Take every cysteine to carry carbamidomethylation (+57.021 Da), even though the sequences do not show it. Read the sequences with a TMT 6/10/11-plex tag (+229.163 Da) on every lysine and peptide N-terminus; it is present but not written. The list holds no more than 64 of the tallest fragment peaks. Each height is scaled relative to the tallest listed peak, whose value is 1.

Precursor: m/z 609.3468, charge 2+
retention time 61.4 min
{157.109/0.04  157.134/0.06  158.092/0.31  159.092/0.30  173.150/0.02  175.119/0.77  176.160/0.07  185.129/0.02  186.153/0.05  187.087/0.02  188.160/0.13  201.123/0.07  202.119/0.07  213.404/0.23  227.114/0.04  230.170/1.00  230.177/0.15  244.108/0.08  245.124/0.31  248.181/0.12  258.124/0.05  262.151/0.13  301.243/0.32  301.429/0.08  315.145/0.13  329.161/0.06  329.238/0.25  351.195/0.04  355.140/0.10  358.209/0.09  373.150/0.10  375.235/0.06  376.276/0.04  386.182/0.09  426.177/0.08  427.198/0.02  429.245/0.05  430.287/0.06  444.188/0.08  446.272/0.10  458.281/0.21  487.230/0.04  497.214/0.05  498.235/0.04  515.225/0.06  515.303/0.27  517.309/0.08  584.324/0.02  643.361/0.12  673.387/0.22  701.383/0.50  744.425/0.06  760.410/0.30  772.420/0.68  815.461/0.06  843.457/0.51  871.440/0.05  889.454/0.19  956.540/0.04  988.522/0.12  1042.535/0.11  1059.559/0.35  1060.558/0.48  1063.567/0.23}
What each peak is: 175.119: y1; 262.151: y2; 375.235: y3; 446.272: y4; 517.309: y5; 760.410: y7; 889.454: y8; 329.238: b1; 458.281: b2; 515.303: b3; 701.383: b4; 772.420: b5; 843.457: b6; 956.540: b7; 157.109: y1-18; 158.092: y1-17; 245.124: y2-17; 358.209: y3-17; 429.245: y4-17; 871.440: y8-18; 301.243: a1; 430.287: a2; 673.387: a4; 744.425: a5; 815.461: a6; 157.134: int(AL-28); 185.129: int(AL); 201.123: int(LS); 244.108: int(GW); 258.124: int(WA); 315.145: int(GWA); 329.161: int(WAA); 355.140: int(EGW-18); 373.150: int(EGW); 386.182: int(GWAA); 444.188: int(EGWA); 159.092: imm(W); 230.170: whole tag
Putative IDs:
1. VEGWAALSR: 0.99
Modified residues: only the fixed ones
Calculated mass: 1216.6767 Da
Precursor error: +1.9 ppm
Bond coverage: 8 of 8
Protein match: Ribosomal oxygenase 1 (Riox1, Q9JJF3)
Location: 114-122
Observed mass: 1216.679 Da
Order taken from the database: none

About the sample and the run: Material from Mus musculus was analysed. Sample conditions: run type: fraction series; material: hippocampus; time: 12 months of age; extract: RIPA-insoluble fraction (8 M urea, 2% SDS); tmt mix: wild type and N40K transgenic; fraction: 15. Peptides were generated by digestion with trypsin. Acquired on Q Exactive HF with HCD.